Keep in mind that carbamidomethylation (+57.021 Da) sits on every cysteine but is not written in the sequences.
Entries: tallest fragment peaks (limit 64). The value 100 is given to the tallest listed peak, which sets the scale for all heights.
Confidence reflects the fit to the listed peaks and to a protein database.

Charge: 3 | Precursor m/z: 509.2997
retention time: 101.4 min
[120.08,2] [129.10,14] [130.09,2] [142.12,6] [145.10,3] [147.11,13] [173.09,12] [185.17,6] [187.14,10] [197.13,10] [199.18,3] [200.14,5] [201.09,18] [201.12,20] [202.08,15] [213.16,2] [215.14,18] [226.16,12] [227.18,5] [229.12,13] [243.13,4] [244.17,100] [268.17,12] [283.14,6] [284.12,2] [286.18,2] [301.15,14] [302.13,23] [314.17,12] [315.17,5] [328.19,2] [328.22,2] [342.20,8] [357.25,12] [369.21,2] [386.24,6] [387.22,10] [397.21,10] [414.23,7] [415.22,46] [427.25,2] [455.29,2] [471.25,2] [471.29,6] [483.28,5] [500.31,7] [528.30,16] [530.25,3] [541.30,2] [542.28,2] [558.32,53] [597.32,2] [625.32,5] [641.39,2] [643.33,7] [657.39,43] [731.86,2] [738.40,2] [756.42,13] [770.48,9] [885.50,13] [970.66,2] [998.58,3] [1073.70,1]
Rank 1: ITAEILDIVSNLPK
Est. probability: 99%
Chemical formula: C69H120N16O22; Share of listed intensity explained: 92%; Backbone bonds with an ion: 12 of 13; Neutral mass: 1524.877 Da; Order not fixed by the main ion series: I1-T2
Fragment ions: 129.10 (y1-H2O), 130.09 (y1-NH3), 145.10 (int(TA-CO)), 147.11 (y1), 173.09 (int(TA)), 185.17 (int(IV-CO)), 187.14 (a2), 197.13 (b2-H2O), 199.18 (int(IL-CO)), 201.09 (int(AE)), 201.12 (int(LD-CO)), 202.08 (int(SN)), 213.16 (int(IV)), 215.14 (b2), 226.16 (y2-H2O), 227.18 (int(IL)), 229.12 (int(LD)), 243.13 (int(EI)), 244.17 (y2), 268.17 (b3-H2O), 283.14 (int(VSN-H2O)), 284.12 (int(TAE-H2O)), 286.18 (b3), 301.15 (int(VSN)), 302.13 (int(TAE)), 314.17 (int(AEI)), 315.17 (int(SNL)), 328.19 (int(DIV)), 342.20 (int(ILD)), 357.25 (y3), 387.22 (a4), 397.21 (b4-H2O), 414.23 (int(IVSN)), 415.22 (b4), 427.25 (int(AEIL)), 455.29 (int(ILDI)), 471.25 (int(EILD)), 471.29 (y4), 500.31 (a5), 528.30 (b5), 541.30 (y5-NH3), 558.32 (y5), 641.39 (b6), 657.39 (y6), 738.40 (b7-H2O), 756.42 (b7), 770.48 (y7), 885.50 (y8), 998.58 (y9)

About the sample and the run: Proteins were cut into peptides with trypsin. The spectra were recorded on Q Exactive.